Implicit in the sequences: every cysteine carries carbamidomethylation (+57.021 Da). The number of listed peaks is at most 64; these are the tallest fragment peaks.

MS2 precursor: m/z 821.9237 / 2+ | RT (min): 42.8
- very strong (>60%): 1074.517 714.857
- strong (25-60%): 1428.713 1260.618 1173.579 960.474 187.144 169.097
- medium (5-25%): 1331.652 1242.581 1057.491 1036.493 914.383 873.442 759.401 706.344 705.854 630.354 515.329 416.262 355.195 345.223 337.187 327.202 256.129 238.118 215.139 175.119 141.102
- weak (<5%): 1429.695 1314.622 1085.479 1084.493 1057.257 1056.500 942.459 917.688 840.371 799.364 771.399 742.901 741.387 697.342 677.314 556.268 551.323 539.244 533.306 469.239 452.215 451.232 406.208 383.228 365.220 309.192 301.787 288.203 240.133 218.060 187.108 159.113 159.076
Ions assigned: 175.119 [y1], 288.203 [y2], 345.223 [y3], 416.262 [y4], 515.329 [y5], 630.354 [y6], 759.401 [y7], 873.442 [y8], 960.474 [y9], 1074.517 [y10], 1173.579 [y11], 1260.618 [y12], 1331.652 [y13], 1428.713 [y14], 714.857 [y14++], 771.399 [y15++], 215.139 [b2], 383.228 [b4], 741.387 [y7-H2O], 942.459 [y9-H2O], 1056.500 [y10-H2O], 1057.491 [y10-NH3], 1314.622 [y13-NH3], 705.854 [y14-H2O++], 706.344 [y14-NH3++], 365.220 [b4-H2O], 551.323 [b6-H2O], 187.144 [a2], 141.102 [internal PA-CO], 159.076 [internal AS], 159.113 [internal SV-CO], 169.097 [internal PA], 187.108 [internal SV], 238.118 [internal PAS-H2O], 256.129 [internal PAS], 355.195 [internal PASV], 469.239 [internal PASVN], 556.268 [internal PASVNS]
Best hit: TLPASVNSNEDVAGLR
Assignment confidence: 99%
Mods: none | Formula: C68H115N21O26 | Calculated monoisotopic mass: 1641.8322 Da | Share of listed intensity explained: 90% | Backbone bonds with an ion: 15 of 15 | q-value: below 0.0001 | Precursor neutral mass: 1641.833 Da

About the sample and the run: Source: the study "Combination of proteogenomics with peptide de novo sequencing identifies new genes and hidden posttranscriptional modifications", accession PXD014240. Sample source (organism): Sordaria macrospora. Recorded for this sample: strain: R19027 (wild type); genotype: wild type; genome: PRJNA391581; material: mycelium; time: 7 days; medium: BMM liquid medium; method: trypsin digestion, pH 8. Proteolysis was carried out with trypsin.